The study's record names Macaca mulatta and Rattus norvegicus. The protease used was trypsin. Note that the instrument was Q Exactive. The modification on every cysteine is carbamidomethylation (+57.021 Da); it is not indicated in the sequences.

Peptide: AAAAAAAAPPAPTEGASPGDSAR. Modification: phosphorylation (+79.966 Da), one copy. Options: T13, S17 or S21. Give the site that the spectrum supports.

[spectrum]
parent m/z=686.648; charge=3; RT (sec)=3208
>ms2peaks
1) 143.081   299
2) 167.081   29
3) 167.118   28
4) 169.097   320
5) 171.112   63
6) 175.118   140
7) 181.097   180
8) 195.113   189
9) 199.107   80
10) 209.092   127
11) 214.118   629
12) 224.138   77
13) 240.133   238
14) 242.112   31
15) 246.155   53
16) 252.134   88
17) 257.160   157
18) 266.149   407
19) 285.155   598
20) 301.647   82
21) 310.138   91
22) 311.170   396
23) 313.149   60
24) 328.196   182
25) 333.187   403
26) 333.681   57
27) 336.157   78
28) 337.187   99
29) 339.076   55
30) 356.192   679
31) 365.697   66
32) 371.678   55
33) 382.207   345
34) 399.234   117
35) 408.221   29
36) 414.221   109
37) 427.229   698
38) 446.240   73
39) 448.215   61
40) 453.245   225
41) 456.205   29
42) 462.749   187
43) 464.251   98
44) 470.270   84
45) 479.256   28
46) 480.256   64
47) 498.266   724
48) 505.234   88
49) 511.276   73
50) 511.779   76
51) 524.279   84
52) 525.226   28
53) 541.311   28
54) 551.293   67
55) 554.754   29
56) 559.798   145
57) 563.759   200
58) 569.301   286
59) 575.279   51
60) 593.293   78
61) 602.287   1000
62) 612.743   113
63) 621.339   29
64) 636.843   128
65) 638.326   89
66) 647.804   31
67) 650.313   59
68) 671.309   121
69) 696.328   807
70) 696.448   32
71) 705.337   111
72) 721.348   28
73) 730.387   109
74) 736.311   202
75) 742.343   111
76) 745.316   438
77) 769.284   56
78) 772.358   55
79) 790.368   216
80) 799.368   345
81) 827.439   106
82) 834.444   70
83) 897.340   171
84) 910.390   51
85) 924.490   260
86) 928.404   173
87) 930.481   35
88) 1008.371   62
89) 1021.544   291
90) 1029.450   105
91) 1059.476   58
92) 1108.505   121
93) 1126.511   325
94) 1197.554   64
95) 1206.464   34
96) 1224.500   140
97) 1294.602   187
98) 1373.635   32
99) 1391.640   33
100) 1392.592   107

It is on S17, making the peptide AAAAAAAAPPAPTEGAS[Phospho]PGDSAR. Ion(s) y7 at 769.284 and y9 at 897.340: match for S17, no match for T13. The ions y3 at 333.187, y5 at 505.234 and y6 at 602.287 fit S17 and not S21.

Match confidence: very high, 99%
Labelled peaks: 602.29 [y6] | 696.33 [y15-H3PO4++] | 498.27 [b7] | 427.23 [b6] | 356.19 [b5] | 214.12 [b3] | 285.16 [b4] | 745.32 [y15++] | 266.15 [APP internal] | 333.19 [y3] | 311.17 [AAAP internal] | 799.37 [y9-H3PO4] | 1126.51 [y12-H3PO4] | 169.10 [AP internal] | 143.08 [b2] | 569.30 [b8] | 240.13 [AAP internal] | 736.31 [y15-H2O++] | 563.76 [y12-H3PO4++] | 195.11 [PP internal] | 1294.60 [y14-H3PO4] | 328.20 [a5] | 181.10 [PT-H2O internal] | 928.40 [y10-H3PO4] | 897.34 [y9] | 257.16 [a4] | 175.12 [y1] | 671.31 [y7-H3PO4] | 399.23 [a6] | 612.74 [y12++] | 742.34 [y8-H3PO4] | 1029.45 [y11-H3PO4] | 337.19 [AAPP internal] | 464.25 [PPAPT internal] | 505.23 [y5] | 470.27 [a7] | 301.65 [y6++] | 199.11 [PT internal] | 593.29 [PPAPTE internal] | 336.16 [y7-H3PO4++] | 834.44 [b11] | 551.29 [b8-H2O] | 480.26 [b7-H2O] | 1197.55 [y13-H3PO4] | 171.11 [PT-CO internal] | 1008.37 [y10-H2O] | 448.22 [y4] | 769.28 [y7] | 371.68 [y8-H3PO4++] | 246.16 [y2] | 1206.46 [y12-H2O] | 1391.64 [y15-H3PO4] | 647.80 [y14-H3PO4++] | 456.21 [PTEGA internal] | 167.12 [PP-CO internal] | 541.31 [a8]